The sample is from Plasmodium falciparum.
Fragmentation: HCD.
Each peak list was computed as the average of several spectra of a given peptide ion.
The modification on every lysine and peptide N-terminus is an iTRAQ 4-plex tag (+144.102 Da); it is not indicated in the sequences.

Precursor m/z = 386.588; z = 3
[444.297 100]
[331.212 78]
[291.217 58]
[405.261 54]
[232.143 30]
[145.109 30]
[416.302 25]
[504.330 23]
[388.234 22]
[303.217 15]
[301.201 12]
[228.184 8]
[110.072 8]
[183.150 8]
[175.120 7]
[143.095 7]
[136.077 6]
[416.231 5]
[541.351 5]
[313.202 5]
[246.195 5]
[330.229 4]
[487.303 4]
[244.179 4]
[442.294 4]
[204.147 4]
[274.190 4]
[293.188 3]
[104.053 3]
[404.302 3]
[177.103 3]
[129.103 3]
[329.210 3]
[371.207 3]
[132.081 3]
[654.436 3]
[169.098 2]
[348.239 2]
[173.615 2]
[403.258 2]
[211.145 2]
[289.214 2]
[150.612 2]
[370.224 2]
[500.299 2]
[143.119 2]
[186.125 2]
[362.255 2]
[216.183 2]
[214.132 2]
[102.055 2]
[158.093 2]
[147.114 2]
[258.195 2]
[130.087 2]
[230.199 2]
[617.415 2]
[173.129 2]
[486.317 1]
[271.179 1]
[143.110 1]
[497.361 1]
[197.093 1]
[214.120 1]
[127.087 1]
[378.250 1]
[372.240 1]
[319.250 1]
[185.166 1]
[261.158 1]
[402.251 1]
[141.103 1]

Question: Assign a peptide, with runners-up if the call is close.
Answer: SVLPIVNK
Certainty: secure, 99%
Other possibilities: none in contention

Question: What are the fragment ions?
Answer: 291.217 [y1], 405.261 [y2], 504.330 [y3], 617.415 [y4], 232.143 [b1], 331.212 [b2], 444.297 [b3], 541.351 [b4], 654.436 [b5], 274.190 [y1-17], 388.234 [y2-17], 486.317 [y3-18], 487.303 [y3-17], 313.202 [b2-18], 204.147 [a1], 303.217 [a2], 416.302 [a3], 183.150 [int(LP-28)], 186.125 [int(VN-28)], 211.145 [int(LP)], 214.120 [int(VN)], 145.109 [intact tag]

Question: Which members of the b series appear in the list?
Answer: b1, b2, b3, b4 and b5.